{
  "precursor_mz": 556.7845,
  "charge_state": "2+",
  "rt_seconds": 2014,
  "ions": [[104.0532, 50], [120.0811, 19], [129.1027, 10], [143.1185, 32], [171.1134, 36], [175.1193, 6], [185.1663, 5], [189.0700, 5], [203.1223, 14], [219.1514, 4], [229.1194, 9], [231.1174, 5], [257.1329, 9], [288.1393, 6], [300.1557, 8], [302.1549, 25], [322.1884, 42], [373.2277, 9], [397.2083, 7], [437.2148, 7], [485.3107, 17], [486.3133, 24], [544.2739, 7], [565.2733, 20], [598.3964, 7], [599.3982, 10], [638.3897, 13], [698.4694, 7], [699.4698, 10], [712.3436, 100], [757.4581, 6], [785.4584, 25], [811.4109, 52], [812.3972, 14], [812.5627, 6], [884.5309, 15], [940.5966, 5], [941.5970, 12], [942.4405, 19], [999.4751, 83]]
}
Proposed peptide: IGMVFQDFR, high, 99%
Modified residues: none
Molecular formula: C51H77N13O13S
Precursor error: +5.4 ppm
Measured neutral mass: 1111.554 Da
What each peak is:
- 175.1193: y1
- 322.1884: y2
- 437.2148: y3
- 565.2733: y4
- 712.3436: y5
- 811.4109: y6
- 999.4751: y8
- 171.1134: b2
- 302.1549: b3
- 397.2083: y6-H2O++
- 143.1185: a2
- 189.0700: GM internal
- 203.1223: MV-CO internal
- 231.1174: MV internal
- 288.1393: GMV internal
- 104.0532: imm(M)
- 120.0811: imm(F)

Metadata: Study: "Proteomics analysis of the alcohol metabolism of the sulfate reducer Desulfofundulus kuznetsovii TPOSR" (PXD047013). Organism: Desulfofundulus sp. TPOSR. Conditions of this sample: strain: TPOSR (DSM 110707); genome: GCF_011393055.1; material: cells; treatment: lactate (20 mM) as electron donor; time: mid-exponential phase. The proteins had been digested by trypsin. Run on Orbitrap Exploris 480, fragmented with HCD.